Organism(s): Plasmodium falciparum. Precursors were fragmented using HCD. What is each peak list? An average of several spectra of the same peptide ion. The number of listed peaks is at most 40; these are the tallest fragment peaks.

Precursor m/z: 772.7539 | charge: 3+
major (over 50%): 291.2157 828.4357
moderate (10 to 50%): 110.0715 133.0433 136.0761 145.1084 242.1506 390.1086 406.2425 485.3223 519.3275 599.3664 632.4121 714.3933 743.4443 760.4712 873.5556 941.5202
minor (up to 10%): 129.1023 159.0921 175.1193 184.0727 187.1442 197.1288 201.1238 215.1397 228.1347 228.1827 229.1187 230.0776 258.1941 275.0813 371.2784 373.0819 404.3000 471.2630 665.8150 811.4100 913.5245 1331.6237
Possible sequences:
1. (itraq4)-LLNNDNIC(cam)NDIIQIIDK(itraq4) | 0.99
PTMs: an iTRAQ 4-plex tag on the N-terminus, carbamidomethylation on C8 and an iTRAQ 4-plex tag on K17
Monoisotopic mass: 2315.2399 Da
Explained intensity: 80%
Explained peaks: 133.0433: immonium C(cam), 145.1084: cleaved tag, 201.1238: internal DI-CO, 228.1347: internal LN, 229.1187: internal DI, 230.0776: internal ND, 242.1506: internal IQ, 258.1941: b_1, 275.0813: internal C(cam)N, 291.2157: y_1, 371.2784: b_2, 390.1086: internal C(cam)ND, 406.2425: y_2, 485.3223: b_3, 519.3275: y_3, 599.3664: b_4, 632.4121: y_4, 714.3933: b_5, 743.4443: y_5-NH3, 760.4712: y_5, 811.4100: b_6-NH3, 828.4357: b_6, 873.5556: y_6, 913.5245: a_7, 941.5202: b_7